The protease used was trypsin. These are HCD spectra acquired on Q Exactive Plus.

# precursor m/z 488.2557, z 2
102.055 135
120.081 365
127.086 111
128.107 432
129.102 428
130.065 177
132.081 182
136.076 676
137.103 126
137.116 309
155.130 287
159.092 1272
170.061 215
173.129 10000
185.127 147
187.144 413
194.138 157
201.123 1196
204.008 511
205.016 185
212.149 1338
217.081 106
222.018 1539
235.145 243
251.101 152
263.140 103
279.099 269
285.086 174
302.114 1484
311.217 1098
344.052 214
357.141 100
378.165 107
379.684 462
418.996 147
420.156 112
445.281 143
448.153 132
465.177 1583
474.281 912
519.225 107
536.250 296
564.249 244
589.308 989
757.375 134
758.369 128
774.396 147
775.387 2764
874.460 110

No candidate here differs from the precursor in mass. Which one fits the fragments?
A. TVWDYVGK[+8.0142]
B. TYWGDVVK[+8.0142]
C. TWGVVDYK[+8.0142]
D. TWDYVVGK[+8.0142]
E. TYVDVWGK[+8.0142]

A (TVWDYVGK[+8.0142]). Matched b and y ions stand at 8 for A, 2 for B, 2 for C, 4 for D and 3 for E.

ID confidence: 0.99
Fragment matches: 136.076 [imm(Y)], 137.116 [y1-H2O], 155.130 [y1], 159.092 [imm(W)], 173.129 [a2], 194.138 [y2-H2O], 201.123 [b2], 212.149 [y2], 235.145 [int. YV-CO], 251.101 [int. DY-CO], 263.140 [int. YV], 279.099 [int. DY], 302.114 [int. WD], 311.217 [y3], 378.165 [int. DYV], 379.684 [y6-NH3 2+], 465.177 [int. WDY], 474.281 [y4], 564.249 [int. VWDY], 589.308 [y5], 757.375 [y6-H2O], 775.387 [y6], 874.460 [y7]